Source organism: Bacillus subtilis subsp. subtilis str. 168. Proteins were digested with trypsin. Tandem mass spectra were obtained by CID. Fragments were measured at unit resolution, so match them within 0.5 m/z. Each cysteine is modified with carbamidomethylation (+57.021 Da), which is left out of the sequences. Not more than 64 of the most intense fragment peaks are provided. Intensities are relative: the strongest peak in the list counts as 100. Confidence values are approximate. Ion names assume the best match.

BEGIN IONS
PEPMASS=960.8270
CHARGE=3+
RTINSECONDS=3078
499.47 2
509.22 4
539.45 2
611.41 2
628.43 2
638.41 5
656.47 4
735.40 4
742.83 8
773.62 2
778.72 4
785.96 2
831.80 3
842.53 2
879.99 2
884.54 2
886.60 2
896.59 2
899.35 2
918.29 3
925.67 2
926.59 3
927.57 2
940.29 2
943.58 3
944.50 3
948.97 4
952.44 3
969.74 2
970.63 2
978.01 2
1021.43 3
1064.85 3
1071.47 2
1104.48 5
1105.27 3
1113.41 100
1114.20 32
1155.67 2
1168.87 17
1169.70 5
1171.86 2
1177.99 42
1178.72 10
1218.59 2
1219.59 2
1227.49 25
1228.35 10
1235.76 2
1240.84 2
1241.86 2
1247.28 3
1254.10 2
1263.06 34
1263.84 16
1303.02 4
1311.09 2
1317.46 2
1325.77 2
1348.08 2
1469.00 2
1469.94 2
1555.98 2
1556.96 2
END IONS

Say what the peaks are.
b6-H2O	509.22
y7	886.60
b12	1113.41
y22-H2O++ or y22-NH3++	1168.87
y22++	1177.99
y23++	1227.49
y24++	1263.06
b14	1325.77

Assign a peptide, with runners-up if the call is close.
GEGIAVEPSSGEIVSPAEGEVIQIFHTK
Match confidence: 99%